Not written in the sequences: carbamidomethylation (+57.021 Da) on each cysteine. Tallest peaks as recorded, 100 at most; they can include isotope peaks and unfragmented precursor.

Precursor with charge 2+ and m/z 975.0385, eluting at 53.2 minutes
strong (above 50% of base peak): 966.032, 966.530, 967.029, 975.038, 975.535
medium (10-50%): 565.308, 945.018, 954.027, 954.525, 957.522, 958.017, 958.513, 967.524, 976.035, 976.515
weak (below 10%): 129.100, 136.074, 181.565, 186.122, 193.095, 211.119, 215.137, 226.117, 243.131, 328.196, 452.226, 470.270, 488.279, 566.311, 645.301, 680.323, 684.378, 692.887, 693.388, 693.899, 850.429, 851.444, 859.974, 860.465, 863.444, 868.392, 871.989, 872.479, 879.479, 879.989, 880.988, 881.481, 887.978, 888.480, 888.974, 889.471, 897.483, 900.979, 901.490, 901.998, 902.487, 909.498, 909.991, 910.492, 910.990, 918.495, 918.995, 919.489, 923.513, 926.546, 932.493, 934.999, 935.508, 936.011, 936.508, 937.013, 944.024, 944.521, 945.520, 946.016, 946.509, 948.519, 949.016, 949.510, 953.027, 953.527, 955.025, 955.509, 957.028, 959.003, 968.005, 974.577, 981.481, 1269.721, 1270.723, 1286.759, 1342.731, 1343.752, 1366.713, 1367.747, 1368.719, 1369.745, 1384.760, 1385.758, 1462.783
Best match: ELARTLKRLGMDGYRGI 99%
PTMs: none
Monoisotopic mass: 1948.0676 Da
Intensity explained: 65%
Cleavages seen: 8 of 16
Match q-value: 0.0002
From protein: Lysozyme C (LYZ, P61626)
Residues: 25-41
Order taken from the database: E1-L2, A3-R4, T5-R8, G10-M11, G13-R15
Fragment matches:
136.07: imm. Y
215.14: a2
243.13: b2
328.20: y3-NH3
470.27: b4
565.31: y5
566.31: y5 M+1
680.32: y6
684.38: b12-NH3(2+)
692.89: b12(2+)
693.39: b12(2+) M+1
868.39: y8
871.99: b15-H2O(2+)
872.48: b15-NH3(2+)
880.99: b15(2+)
900.98: b16-NH3(2+)
909.50: b16(2+)
966.03: prec-H2O(2+)
966.53: prec-NH3(2+)
967.03: prec-NH3(2+) M+1
967.52: prec-NH3(2+) M+2
975.04: prec(2+)
975.54: prec(2+) M+1
976.04: prec(2+) M+2
981.48: y9
1269.72: b11
1270.72: b11 M+1
1367.75: b12-NH3
1384.76: b12
1385.76: b12 M+1
1462.78: y13-NH3

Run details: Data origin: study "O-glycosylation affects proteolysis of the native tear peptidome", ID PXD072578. This one is from Homo sapiens. The sample: material: tear fluid; extract: endogenous peptides (10 kDa filtrate). Keep in mind that nobody digested this sample with a protease before measuring it. Acquisition: HCD on Orbitrap Eclipse.